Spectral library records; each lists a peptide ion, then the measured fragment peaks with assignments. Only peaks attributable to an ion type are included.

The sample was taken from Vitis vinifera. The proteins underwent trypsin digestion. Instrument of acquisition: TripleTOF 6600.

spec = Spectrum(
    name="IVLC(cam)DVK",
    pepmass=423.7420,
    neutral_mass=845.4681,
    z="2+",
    m_z=np.array([129.101,130.085,147.112,185.164,213.159,246.181,274.121,276.064,317.665,361.206,375.132,389.147,488.215,521.238,601.298,634.322,733.390]),
    h=np.array([2,1,3,45,22,8,2,3,1,2,1,7,3,8,1,100,22]),
    assignment=["y1-H2O","y1-NH3","y1","a2","b2","y2","int(LC(cam))","int(C(cam)D)","y5 2+","y3","int(C(cam)DV)","int(LC(cam)D)","int(VLC(cam)D)","y4","b5","y5","y6"]
)
Estimated confidence: almost certain